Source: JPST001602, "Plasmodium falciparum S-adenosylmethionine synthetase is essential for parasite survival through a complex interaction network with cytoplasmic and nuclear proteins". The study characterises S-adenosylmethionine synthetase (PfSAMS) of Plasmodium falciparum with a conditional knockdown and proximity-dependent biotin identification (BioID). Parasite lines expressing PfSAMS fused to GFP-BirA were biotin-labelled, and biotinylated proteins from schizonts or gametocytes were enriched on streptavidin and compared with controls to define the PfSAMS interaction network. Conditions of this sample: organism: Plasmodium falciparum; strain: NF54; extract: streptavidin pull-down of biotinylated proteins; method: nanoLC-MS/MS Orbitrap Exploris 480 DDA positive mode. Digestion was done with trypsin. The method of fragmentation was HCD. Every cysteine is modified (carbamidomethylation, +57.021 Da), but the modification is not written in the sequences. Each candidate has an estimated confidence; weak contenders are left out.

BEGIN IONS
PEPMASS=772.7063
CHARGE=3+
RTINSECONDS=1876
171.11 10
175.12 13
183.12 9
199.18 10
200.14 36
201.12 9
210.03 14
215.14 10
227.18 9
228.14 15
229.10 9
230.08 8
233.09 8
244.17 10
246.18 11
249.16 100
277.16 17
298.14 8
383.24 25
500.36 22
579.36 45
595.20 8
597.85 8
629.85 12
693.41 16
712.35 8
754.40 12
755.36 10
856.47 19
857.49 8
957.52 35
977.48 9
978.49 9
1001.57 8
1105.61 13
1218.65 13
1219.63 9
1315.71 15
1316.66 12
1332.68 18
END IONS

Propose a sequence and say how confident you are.
1. LYSDYDNLNNFTYNPVHVK - 99%

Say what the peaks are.
y2 = 246.18 | y3 = 383.24 | y5 = 579.36 | y6 = 693.41 | y7 = 856.47 | y8 = 957.52 | y10 = 1218.65 | y11 = 1332.68 | b2 = 277.16 | a2 = 249.16 | int. NL-CO = 200.14 | int. NL = 228.14 | int. NN = 229.10 | int. DN = 230.08

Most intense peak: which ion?
m/z 249.16 is identified as a2, representing the first 2 residues (LY), charge 1+, minus CO.

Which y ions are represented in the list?
y2, y3, y5, y6, y7, y8, y10 and y11.

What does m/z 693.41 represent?
Ion: y6. m/z: 693.41. Corresponds to the last 6 residues (NPVHVK), charge 1+.

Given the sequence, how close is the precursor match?
The theoretical m/z is 772.7026, which gives an error of +4.8 ppm.